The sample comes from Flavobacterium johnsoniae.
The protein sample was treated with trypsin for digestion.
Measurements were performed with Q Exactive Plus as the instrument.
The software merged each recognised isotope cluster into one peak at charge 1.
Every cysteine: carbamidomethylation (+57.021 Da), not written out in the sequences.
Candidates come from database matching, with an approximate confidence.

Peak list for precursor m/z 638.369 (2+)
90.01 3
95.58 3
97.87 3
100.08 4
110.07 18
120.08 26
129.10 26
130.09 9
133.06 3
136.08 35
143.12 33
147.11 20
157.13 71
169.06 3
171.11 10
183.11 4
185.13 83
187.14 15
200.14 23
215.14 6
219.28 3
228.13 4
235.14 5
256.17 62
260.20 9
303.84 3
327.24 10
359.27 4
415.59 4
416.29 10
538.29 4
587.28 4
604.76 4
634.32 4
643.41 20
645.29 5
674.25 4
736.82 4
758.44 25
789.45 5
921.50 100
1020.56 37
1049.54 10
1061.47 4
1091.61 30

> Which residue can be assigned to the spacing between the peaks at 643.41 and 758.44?
The gap equals 115.03 and corresponds to aspartate (D), which has a residue mass of 115.03.

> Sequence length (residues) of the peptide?
It contains 12 residues.

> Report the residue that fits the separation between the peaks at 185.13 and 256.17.
Gap of 71.04 observed, consistent with residue mass 71.04 for alanine (A).

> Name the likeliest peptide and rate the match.
ALAVYDNLGVLK
Probability correct: 99%
Alternative assignments: none in contention

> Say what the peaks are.
y1-H2O+ 129.10, y1-NH3+ 130.09, imm(Y) 136.08, AV-CO internal 143.12, y1+ 147.11, a2+ 157.13, AV internal 171.11, b2+ 185.13, NL-CO internal 200.14, NL internal 228.13, b3+ 256.17, y2+ 260.20, y3+ 359.27, y4+ 416.29, y6+ 643.41, y7+ 758.44, y8+ 921.50, y9+ 1020.56, y10+ 1091.61

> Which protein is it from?
Uncharacterized protein (SAMN05444388_10735, A0A1M5QID9), residues 70 to 81; number of other genes with the same peptide: 1.